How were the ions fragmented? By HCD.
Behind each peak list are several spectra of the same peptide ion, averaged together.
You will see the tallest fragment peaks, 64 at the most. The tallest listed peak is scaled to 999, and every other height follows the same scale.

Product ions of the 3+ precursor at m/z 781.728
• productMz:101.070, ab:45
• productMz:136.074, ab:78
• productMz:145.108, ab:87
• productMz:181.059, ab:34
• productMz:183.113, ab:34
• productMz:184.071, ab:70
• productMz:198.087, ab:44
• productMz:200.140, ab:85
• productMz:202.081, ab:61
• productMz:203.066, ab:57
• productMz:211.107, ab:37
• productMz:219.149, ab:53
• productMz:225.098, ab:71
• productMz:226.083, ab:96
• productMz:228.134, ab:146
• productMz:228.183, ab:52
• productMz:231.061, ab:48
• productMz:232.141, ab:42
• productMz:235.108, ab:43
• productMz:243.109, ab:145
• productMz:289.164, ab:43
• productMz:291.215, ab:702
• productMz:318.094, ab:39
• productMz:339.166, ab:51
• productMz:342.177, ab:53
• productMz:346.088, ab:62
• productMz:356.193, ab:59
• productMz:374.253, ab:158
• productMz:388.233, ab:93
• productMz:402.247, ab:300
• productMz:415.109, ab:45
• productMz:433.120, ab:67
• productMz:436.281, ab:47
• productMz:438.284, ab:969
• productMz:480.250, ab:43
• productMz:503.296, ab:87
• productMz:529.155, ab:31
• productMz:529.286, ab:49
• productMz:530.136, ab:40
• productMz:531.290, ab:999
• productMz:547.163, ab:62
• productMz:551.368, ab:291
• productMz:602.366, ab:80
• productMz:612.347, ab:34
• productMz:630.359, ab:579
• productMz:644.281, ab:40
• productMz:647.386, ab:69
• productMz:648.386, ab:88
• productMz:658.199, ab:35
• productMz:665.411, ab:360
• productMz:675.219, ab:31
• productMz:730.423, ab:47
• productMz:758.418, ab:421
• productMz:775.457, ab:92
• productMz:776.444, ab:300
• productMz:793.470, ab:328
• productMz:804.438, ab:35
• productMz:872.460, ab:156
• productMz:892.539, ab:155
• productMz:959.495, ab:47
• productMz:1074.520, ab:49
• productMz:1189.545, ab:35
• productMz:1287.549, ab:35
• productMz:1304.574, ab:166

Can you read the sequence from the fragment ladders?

Precursor record: m/z 781.728 | charge 3+ | neutral mass 2342.162 Da.

Reading from the C-terminal end, the y series starts at water plus a proton (19.018):
y1 291.215: +272.197 = K(+144.10)
y2 438.284: +147.069 = F
y3 551.368: +113.084 = L/I
y4 665.411: +114.043 = N
y5 793.470: +128.059 = Q
y6 892.539: +99.069 = V
Whole peptide (MH+) minus the last y ion: 1450.63 = a gap of unknown composition

b-ion series, N-terminus onward, starting at 1.007 (a proton):
b1 232.141: +231.134 = S with the terminal +144.10
b2 289.164: +57.023 = G
b3 402.247: +113.083 = L/I
b4 531.290: +129.043 = E
b5 630.359: +99.069 = V
b6 758.418: +128.059 = Q
b7 872.460: +114.042 = N
b8 959.495: +87.035 = S
b9 1074.520: +115.025 = D
b10 1189.545: +115.025 = D
b11 1304.574: +115.029 = D

b 1304.574 plus y 892.539 differs from the neutral mass plus two protons by 147.06 = F

The peptide matched here is [iTRAQ4plex]-SGLEVQNSDDDFVQNLFK[iTRAQ4plex]; its mass is calculated as 2342.163 Da. The ladders do not distinguish L from I.

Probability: 0.99
Matched peaks: 101.070 imm Q, 145.108 cleaved tag, 184.071 NS-H2O internal, 200.140 VQ-CO internal, 202.081 NS internal, 203.066 SD internal, 228.134 VQ internal, 231.061 DD internal, 232.141 b1, 243.109 QN internal, 289.164 b2, 291.215 y1, 318.094 SDD internal, 342.177 VQN internal, 346.088 DDD internal, 356.193 QNL internal, 374.253 a3, 402.247 b3, 433.120 SDDD internal, 438.284 y2, 503.296 a4, 531.290 b4, 551.368 y3, 602.366 a5, 612.347 b5-H2O, 630.359 b5, 648.386 y4-NH3, 665.411 y4, 730.423 a6, 758.418 b6, 776.444 y5-NH3, 793.470 y5, 872.460 b7, 892.539 y6, 959.495 b8, 1074.520 b9, 1189.545 b10, 1287.549 b11-NH3, 1304.574 b11